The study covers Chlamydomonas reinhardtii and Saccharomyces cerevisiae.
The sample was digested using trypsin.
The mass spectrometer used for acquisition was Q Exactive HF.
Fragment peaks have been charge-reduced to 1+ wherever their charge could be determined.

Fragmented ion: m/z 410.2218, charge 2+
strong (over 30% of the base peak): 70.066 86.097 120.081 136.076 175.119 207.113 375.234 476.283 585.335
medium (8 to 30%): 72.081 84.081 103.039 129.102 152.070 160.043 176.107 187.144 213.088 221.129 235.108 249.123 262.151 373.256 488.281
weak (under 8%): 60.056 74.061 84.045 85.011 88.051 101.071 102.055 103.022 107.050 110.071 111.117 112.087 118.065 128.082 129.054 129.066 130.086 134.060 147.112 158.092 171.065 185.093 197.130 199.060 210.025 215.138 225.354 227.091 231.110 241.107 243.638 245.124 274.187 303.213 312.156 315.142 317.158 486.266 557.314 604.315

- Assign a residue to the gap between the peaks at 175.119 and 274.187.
  The separation is 99.068, consistent with valine (V) at residue mass 99.068.

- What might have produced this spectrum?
  YAPDVVR 0.98

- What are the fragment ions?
  y(5) (585.335), imm. Y (136.076), a(2) (207.113), y(1) (175.119), imm. P (70.066), y(4) (488.281), y(3) (373.256), imm. V (72.081), b(2) (235.108), internal PD (213.088), imm. R-NH3 (112.087), y(1)-NH3 (158.092), y(2) (274.187), internal PDV (312.156), internal PD-CO (185.093)

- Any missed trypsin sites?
  None present.

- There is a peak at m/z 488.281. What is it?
  Ion y(4) is the peak at m/z 488.281: the last 4 residues (DVVR), charge 1+.